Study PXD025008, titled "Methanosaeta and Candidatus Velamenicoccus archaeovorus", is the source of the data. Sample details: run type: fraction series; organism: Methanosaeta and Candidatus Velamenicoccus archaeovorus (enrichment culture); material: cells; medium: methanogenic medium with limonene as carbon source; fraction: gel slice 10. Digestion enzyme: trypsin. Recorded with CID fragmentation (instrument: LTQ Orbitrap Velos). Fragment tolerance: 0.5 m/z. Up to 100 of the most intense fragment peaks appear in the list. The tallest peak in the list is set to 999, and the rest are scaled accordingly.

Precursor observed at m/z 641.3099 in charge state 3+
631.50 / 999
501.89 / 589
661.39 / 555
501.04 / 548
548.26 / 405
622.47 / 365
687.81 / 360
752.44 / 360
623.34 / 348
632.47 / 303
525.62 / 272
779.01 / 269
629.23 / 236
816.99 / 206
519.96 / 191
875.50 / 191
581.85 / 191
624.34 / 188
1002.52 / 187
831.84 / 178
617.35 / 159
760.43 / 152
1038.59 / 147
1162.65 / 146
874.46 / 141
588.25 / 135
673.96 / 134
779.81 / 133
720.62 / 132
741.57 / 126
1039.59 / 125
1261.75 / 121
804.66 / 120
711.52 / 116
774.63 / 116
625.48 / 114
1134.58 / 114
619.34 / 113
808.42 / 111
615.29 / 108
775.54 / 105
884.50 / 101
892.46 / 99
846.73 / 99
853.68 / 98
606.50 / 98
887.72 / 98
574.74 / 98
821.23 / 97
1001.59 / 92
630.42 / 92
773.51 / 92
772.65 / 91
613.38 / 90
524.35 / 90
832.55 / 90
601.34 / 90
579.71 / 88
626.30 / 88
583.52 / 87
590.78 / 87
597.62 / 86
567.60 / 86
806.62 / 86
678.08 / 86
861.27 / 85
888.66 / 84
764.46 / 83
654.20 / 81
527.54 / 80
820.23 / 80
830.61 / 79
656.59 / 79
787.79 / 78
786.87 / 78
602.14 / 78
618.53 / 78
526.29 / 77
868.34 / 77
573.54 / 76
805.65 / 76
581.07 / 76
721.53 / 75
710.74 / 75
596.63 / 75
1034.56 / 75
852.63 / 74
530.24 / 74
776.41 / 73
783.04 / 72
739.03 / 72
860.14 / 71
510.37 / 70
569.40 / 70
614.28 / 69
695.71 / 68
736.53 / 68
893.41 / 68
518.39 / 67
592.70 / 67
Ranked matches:
1) GRVIDVDEYDVIEEDR	99%
Precursor error: +0.7 ppm; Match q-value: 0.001; Observed mass: 1920.908 Da; Stretches of unproven order: G1-E8
Peak identities:
- 548.26: y4
- 661.39: y5 +I
- 760.43: y6 +V
- 875.50: y7 +D
- 1038.59: y8 +Y
- 519.96: y8++
- 884.50: b8
- 1162.65: b10 +YD
- 581.85: b10++
- 1261.75: b11 +V
- 631.50: b11++
- 687.81: b12++ +I
- 752.44: b13++ +E
- 816.99: b14++ +E
- 874.46: b15++ +D
- 530.24: y4-H2O
- 524.35: b9++ or b5-NH3